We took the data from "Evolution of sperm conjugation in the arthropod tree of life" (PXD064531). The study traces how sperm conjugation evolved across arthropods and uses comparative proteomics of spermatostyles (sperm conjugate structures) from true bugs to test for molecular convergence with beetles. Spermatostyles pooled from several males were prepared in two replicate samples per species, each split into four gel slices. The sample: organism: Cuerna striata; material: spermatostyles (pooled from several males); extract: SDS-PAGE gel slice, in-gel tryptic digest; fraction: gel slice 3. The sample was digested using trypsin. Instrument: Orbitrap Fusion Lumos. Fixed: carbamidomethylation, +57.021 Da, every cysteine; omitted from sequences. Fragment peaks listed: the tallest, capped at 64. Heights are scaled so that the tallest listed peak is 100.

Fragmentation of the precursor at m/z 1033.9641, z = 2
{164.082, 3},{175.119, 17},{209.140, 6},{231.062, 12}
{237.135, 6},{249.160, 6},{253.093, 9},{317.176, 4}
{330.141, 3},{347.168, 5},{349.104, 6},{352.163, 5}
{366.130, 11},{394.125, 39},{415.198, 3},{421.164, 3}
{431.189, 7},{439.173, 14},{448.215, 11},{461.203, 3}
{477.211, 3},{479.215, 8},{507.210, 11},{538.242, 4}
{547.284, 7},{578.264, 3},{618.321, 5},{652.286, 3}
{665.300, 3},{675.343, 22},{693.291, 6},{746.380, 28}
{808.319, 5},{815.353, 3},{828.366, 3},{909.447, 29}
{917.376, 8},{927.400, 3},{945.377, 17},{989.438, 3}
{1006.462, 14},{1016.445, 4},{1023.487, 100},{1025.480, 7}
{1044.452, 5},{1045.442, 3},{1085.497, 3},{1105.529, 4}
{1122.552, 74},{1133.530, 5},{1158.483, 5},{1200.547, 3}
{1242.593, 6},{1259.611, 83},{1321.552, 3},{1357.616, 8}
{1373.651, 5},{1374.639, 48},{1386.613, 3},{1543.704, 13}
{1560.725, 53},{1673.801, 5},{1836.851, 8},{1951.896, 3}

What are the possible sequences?
- N(deam)DYIWDHVNYAGAVTGDR	0.98

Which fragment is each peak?
y_1+ +R = 175.119 | y_3+ +GD = 347.168 | y_4+ +T = 448.215 | y_5+ +V = 547.284 | y_6+ +A = 618.321 | y_7+ +G = 675.343 | y_8+ +A = 746.380 | y_9+ +Y = 909.447 | y_10+ +N = 1023.487 | y_11+ +V = 1122.552 | y_12+ +H = 1259.611 | y_13+ +D = 1374.639 | y_14+ +W = 1560.725 | y_15+ +I = 1673.801 | y_16+ +Y = 1836.851 | y_17+ +D = 1951.896 | b_2+ +N(deam)D = 231.062 | b_3+ +Y = 394.125 | b_4+ +I = 507.210 | b_5+ +W = 693.291 | b_6+ +D = 808.319 | b_7+ +H = 945.377 | b_8+ +V = 1044.452 | b_9+ +N = 1158.483 | b_10+ +Y = 1321.552 | y_3-NH3+ = 330.141 | y_4-NH3+ = 431.189 | y_10-NH3+ = 1006.462 | y_11-NH3+ = 1105.529 | y_12-NH3+ = 1242.593 | y_13-NH3+ = 1357.616 | y_14-NH3+ = 1543.704 | a_3+ = 366.130 | a_4+ = 479.215 | a_7+ = 917.376 | a_8+ = 1016.445 | int HV-CO = 209.140 | int HV = 237.135 | int DH = 253.093 | int DHV = 352.163 | int IWD = 415.198 | int WDH = 439.173 | int WDHV = 538.242 | int DYIW = 578.264

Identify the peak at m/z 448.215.
m/z 448.215: y_4+, the last 4 residues (TGDR), charge 1+.